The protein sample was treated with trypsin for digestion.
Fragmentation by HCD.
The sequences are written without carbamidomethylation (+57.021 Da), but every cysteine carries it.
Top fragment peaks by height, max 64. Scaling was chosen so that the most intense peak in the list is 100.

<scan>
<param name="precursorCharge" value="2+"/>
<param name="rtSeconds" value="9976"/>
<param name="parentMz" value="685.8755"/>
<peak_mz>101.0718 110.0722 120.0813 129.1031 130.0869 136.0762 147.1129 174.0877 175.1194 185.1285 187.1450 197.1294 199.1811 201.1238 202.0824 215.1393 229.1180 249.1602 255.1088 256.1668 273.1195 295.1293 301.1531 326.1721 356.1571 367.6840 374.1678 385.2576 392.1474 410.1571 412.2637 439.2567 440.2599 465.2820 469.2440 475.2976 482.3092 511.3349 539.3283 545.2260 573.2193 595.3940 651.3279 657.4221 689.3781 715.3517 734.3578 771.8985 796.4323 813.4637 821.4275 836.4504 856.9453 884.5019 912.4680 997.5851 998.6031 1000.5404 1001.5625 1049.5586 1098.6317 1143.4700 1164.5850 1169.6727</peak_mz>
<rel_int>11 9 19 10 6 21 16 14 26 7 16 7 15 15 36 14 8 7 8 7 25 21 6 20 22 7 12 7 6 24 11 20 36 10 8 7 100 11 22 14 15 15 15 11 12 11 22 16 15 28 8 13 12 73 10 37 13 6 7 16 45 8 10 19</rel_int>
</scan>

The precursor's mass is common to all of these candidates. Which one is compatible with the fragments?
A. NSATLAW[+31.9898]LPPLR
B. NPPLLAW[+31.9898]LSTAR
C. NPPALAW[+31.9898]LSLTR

Best fit: A

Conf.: 90%
Explained peaks: 174.09 (a2+); 175.12 (y1+); 185.13 (internal-LA); 187.15 (internal-TL-CO); 197.13 (internal-TL-H2O); 202.08 (b2+); 215.14 (internal-TL); 255.11 (b3-H2O+); 273.12 (b3+); 356.16 (b4-H2O+); 374.17 (b4+); 385.26 (y3+); 465.28 (y4-NH3+); 469.24 (b5-H2O+); 482.31 (y4+); 595.39 (y5+); 796.43 (y6-NH3+); 813.46 (y6+); 884.50 (y7+); 997.59 (y8+); 1098.63 (y9+); 1169.67 (y10+)